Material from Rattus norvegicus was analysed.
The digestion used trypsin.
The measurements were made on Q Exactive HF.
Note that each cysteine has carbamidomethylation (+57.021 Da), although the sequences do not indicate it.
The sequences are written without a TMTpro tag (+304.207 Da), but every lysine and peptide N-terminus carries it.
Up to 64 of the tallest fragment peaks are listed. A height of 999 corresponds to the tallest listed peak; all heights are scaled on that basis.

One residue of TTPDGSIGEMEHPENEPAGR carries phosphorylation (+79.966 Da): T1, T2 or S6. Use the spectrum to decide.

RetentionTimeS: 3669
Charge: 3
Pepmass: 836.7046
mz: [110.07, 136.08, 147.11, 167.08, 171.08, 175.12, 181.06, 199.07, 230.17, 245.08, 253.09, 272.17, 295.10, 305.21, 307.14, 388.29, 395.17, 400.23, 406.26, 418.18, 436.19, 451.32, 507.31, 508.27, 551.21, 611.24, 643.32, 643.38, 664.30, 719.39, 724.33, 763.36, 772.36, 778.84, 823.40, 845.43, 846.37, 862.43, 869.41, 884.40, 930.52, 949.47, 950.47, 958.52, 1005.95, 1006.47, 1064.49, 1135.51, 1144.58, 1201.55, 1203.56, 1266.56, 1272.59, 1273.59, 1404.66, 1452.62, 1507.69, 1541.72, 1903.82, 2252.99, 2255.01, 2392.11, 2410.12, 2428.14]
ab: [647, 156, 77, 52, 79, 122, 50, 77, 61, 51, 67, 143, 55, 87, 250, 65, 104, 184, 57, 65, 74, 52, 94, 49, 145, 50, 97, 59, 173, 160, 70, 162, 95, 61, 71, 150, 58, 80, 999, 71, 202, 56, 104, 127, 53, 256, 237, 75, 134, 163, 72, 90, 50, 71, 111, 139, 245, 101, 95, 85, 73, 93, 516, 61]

It sits on S6: TTPDGS(+79.97)IGEMEHPENEPAGR. Localization to S6 is in line with b2 at 507.31 and b4 at 719.39; localization to T2 is not. Fits S6, not T1: b1 at 406.26, b2 at 507.31 and b4 at 719.39.

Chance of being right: 99%
Peak assignments: 110.07 imm. H | 175.12 y1 | 305.21 cleaved tag | 400.23 y4 | 406.26 b1 | 507.31 b2 | 643.32 y6 | 719.39 b4 | 772.36 y7 | 845.43 b6-H3PO4 | 846.37 y16-H3PO4^2 | 869.41 y8 | 958.52 b7-H3PO4 | 1005.95 b16-H3PO4^2 | 1006.47 y9 | 1135.51 y10 | 1144.58 b9-H3PO4 | 1266.56 y11 | 1404.66 b11-H3PO4 | 1452.62 y13 | 1541.72 b12-H3PO4 | 1903.82 y18-H3PO4